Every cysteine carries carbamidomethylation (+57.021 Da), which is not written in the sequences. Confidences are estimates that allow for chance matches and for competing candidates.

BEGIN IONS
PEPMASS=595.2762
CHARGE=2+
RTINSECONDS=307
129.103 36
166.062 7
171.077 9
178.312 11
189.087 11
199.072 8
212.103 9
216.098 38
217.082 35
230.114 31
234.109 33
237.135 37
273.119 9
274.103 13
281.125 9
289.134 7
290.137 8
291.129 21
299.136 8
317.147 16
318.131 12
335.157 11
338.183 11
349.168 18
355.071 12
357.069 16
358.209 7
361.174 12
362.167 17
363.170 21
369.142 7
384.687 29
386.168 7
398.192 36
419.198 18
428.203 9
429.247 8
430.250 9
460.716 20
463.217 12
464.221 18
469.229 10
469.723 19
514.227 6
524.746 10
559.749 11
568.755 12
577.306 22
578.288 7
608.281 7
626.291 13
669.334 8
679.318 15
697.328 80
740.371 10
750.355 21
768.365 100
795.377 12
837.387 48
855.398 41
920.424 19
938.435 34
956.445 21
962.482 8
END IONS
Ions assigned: 234.11 is y2; 335.16 is y3; 237.14 is b2; 338.18 is b3; 626.29 is b7; 697.33 is b8; 349.17 is b8^2+; 768.37 is b9; 384.69 is b9^2+; 855.40 is b10; 428.20 is b10^2+; 956.45 is b11; 216.10 is y2-H2O; 217.08 is y2-NH3; 317.15 is y3-H2O; 318.13 is y3-NH3; 608.28 is b7-H2O; 679.32 is b8-H2O; 750.36 is b9-H2O; 837.39 is b10-H2O; 419.20 is b10-H2O^2+; 938.44 is b11-H2O; 469.72 is b11-H2O^2+; 669.33 is a8; 740.37 is a9; 171.08 is ST-H2O internal; 189.09 is ST internal; 212.10 is TQ-H2O internal; 230.11 is TQ internal
What it could be:
1) VHTGSSGAASTQS	0.99
Calculated monoisotopic mass: 1188.5371 Da
Precursor mass error: +0.6 ppm
Share of listed intensity explained: 62%
Backbone bonds with an ion: 7 of 12
From protein: Fructose-bisphosphate aldolase B (ALDOB, P05062)
Protein positions: 344-356
Observed mass: 1188.538 Da

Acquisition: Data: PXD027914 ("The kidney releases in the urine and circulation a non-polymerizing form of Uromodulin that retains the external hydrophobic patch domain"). Organism(s): Homo sapiens. Conditions of this sample: method: Orbitrap Fusion Lumos, chymotrypsin digest, EThcD. Proteolytic enzyme: chymotrypsin. Fragmentation mode: HCD.